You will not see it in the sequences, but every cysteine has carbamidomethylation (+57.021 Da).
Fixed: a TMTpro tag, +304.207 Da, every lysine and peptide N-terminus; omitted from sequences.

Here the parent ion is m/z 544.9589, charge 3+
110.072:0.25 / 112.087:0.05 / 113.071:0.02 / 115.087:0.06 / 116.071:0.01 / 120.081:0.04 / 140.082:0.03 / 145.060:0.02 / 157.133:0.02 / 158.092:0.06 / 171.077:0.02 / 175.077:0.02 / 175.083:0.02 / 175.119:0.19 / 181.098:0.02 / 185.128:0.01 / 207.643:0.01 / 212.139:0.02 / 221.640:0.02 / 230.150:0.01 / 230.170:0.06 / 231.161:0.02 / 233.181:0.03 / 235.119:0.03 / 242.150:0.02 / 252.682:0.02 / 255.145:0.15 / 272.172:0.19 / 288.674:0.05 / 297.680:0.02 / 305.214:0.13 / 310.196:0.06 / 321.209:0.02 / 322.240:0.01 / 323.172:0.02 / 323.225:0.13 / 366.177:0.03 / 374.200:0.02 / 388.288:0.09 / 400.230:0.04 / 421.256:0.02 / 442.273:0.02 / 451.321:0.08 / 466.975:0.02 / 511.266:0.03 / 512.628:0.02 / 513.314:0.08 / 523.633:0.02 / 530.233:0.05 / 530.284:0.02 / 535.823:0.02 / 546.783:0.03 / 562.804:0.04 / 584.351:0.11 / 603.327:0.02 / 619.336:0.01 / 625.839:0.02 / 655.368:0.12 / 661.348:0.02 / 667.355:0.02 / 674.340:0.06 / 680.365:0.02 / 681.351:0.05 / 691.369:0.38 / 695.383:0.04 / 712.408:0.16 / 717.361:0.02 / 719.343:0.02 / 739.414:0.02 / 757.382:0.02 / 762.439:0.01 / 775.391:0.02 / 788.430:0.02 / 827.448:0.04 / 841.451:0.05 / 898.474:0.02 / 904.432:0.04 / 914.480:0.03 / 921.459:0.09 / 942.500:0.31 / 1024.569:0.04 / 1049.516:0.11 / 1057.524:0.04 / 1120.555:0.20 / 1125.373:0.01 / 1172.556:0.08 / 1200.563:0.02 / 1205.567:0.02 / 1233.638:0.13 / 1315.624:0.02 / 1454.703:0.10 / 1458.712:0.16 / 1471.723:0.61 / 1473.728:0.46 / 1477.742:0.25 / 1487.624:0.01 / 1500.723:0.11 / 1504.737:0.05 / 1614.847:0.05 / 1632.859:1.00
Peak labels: y1 at 175.119, y2 at 272.172, y3 at 400.230, y4 at 513.314, y5 at 584.351, y6 at 712.408, y7 at 841.451, y8 at 942.500, y9 at 1057.524, y10 at 1172.556, b1(2+) at 231.161, b2(2+) at 288.674, b3 at 691.369, b5 at 921.459, b6 at 1049.516, b7 at 1120.555, b8 at 1233.638, b9(2+) at 681.351, y1-NH3 at 158.092, y2-NH3 at 255.145, y6-NH3 at 695.383, b3-NH3 at 674.340, b4-NH3 at 775.391, b5-NH3 at 904.432, precursor at 1632.859, R-NH3 immonium at 112.087, tag ion at 305.214
Peptide candidates:
1) RDDTEQALQPR	0.99
Chemical formula: C61[13C]7H114N20[15N]2O24
Calculated mass: 1631.8552 Da
Share of listed intensity explained: 50%
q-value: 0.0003
Taxon: Python bivittatus
Measured neutral mass: 1631.855 Da
Order not shown by the fragments: none

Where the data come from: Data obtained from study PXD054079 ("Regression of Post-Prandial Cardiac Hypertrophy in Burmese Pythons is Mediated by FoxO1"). The sample originates from Python bivittatus. Sample details: material: heart ventricle tissue; mixed: pooled feeding timepoints (TMT multiplex). Enzymatic digestion was performed using trypsin. Instrument | Q Exactive HF-X. Charge deconvolution was applied to those fragments whose charge was readable.